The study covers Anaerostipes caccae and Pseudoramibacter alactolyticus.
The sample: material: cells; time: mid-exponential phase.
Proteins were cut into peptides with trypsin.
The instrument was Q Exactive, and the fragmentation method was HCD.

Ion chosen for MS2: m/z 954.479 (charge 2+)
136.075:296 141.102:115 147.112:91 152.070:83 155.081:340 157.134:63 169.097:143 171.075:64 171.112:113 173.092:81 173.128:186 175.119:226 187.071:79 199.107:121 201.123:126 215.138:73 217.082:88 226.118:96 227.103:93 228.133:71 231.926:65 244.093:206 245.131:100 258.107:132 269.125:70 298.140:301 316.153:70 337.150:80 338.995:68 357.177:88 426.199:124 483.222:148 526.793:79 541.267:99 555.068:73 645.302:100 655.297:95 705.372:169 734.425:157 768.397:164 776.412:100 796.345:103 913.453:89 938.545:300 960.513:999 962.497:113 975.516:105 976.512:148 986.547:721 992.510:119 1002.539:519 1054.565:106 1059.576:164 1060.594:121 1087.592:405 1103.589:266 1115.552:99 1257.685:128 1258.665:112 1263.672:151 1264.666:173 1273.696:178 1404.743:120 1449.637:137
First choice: SIDTSM(ox)GLTPLAGLAMGTR
Probability: 99%
Runners-up: -
Molecular formula: C79H138N22O28S2; Theoretical neutral mass: 1906.9492 Da; Backbone bonds with an ion: 9 of 18; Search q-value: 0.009; Protein: Acetate kinase (ackA, E6MEM9); Location: 223-241; Protein's organism: Pseudoramibacter alactolyticus; Neutral mass: 1906.943 Da
Peaks accounted for:
136.075 296 ?
141.102 115 ?
147.112 91 ?
152.070 83 ?
155.081 340 ?
157.134 63 ?
169.097 143 ?
171.075 64 ?
171.112 113 ?
173.092 81 ?
173.128 186 a2
175.119 226 y1
187.071 79 ?
199.107 121 ?
201.123 126 b2
215.138 73 ?
217.082 88 ?
226.118 96 ?
227.103 93 ?
228.133 71 ?
231.926 65 ?
244.093 206 ?
245.131 100 ?
258.107 132 ?
269.125 70 ?
298.140 301 b3-H2O
316.153 70 b3
337.150 80 ?
338.995 68 ?
357.177 88 ?
426.199 124 ?
483.222 148 ?
526.793 79 ?
541.267 99 ?
555.068 73 ?
645.302 100 ?
655.297 95 ?
705.372 169 y7
734.425 157 ?
768.397 164 ?
776.412 100 y8
796.345 103 ?
913.453 89 ?
938.545 300 ?
960.513 999 ?
962.497 113 ?
975.516 105 ?
976.512 148 ?
986.547 721 y10
992.510 119 ?
1002.539 519 ?
1054.565 106 ?
1059.576 164 ?
1060.594 121 ?
1087.592 405 y11
1103.589 266 ?
1115.552 99 ?
1257.685 128 y13
1258.665 112 ?
1263.672 151 ?
1264.666 173 ?
1273.696 178 ?
1404.743 120 y14
1449.637 137 ?